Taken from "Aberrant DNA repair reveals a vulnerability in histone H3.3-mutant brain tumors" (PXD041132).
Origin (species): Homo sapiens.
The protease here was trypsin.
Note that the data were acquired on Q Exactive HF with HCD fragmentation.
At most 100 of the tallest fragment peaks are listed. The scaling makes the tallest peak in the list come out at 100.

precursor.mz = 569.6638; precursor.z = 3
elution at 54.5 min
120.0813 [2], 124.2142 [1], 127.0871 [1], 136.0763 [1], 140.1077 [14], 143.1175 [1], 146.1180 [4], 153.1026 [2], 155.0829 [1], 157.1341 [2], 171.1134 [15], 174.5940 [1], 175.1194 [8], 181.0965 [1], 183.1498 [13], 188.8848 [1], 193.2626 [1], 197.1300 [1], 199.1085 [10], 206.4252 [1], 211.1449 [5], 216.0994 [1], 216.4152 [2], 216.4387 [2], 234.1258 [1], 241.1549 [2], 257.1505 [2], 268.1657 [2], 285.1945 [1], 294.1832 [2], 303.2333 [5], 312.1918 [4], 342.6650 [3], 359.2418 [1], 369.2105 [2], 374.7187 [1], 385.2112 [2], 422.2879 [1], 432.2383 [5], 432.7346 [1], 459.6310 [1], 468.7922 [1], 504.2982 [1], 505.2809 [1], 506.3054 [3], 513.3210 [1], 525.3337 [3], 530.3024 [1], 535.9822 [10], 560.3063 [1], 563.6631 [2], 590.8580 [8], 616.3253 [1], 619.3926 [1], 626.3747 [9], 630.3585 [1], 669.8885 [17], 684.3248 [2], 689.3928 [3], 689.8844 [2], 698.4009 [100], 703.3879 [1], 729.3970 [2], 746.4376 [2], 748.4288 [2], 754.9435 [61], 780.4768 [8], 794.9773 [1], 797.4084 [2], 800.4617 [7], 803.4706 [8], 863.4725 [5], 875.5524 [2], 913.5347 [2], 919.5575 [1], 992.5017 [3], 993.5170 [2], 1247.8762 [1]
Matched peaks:
- 175.1194: y1 +R
- 359.2418: y3 +LA
- 285.1945: y5²⁺ +PI
- 780.4768: y7 +PN
- 468.7922: y8²⁺ +R
- 525.3337: y9²⁺ +L
- 590.8580: y10²⁺ +M
- 626.3747: y11²⁺ +A
- 669.8885: y12²⁺ +S
- 698.4009: y13²⁺ +G
- 754.9435: y14²⁺ +L
- 803.4706: y15²⁺ +P
- 535.9822: y15³⁺
- 199.1085: b2 +TP
- 312.1918: b3 +L
- 369.2105: b4 +G
- 919.5575: y8-NH3
- 689.3928: y13-H2O²⁺
- 689.8844: y13-NH3²⁺
- 181.0965: b2-H2O
- 294.1832: b3-H2O
- 171.1134: a2
- 563.6631: parent-H2O³⁺
- 183.1498: int(PL-CO)
- 211.1449: int(PL)
- 216.0994: int(GSA)
- 268.1657: int(PLG)
Best match: TPLGSAMLRPNPILAR, 99%
Modifications: none
Chemical formula: C75H131N23O20S
Theoretical neutral mass: 1705.9661 Da
Precursor error: +2.0 ppm
Intensity explained: 72%
Cleavages seen: 12 of 15
Precursor neutral mass: 1705.970 Da
Probable second peptide in the scan: FRHENIIGINDIIR, 3+, precursor 570.65. Ions: y5 630.3585, b5 684.3248, b6 797.4084, y7 800.4617